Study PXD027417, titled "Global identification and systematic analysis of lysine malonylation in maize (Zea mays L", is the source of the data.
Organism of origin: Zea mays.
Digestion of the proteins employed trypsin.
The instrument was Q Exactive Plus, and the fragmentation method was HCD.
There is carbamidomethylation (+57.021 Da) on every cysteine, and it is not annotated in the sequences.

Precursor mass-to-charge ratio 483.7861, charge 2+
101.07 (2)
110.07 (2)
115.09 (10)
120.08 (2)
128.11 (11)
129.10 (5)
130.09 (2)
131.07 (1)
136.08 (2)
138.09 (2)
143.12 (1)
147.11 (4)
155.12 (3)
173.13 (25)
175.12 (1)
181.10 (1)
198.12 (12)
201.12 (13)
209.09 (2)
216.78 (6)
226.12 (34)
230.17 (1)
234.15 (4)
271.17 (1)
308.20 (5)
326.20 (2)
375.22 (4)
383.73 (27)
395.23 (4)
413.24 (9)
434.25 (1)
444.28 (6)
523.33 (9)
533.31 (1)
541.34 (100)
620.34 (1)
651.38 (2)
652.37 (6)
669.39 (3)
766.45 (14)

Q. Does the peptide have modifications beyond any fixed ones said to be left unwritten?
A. No, there is none to report.

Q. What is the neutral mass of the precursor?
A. Neutral mass = 2 × (m/z − 1.00728) = 965.558 Da.

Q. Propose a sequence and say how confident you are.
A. VTPQPPLSK
Conf.: 99%

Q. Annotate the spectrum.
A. y5 541.34; internal PQ 226.12; y7++ 383.73; a2 173.13; y7 766.45; b2 201.12; internal PQ-CO 198.12; y5-H2O 523.33; y4 444.28; y6-NH3 652.37; y1-H2O 129.10; internal PPL 308.20; y2 234.15; y7-NH3++ 375.22; internal PPLS 395.23; y1 147.11; y6 669.39; y6-H2O 651.38; y1-NH3 130.09; y6-H2O++ 326.20; immonium Q 101.07; y8++ 434.25; b6 620.34; y5++ 271.17; internal PQPPL 533.31

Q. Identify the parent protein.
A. Phosphoenolpyruvate carboxylase 1 (PEP1, P04711), residues 919 to 927 (shared; other genes: 8).

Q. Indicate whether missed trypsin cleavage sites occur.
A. None were missed.

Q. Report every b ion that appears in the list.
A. b2 and b6.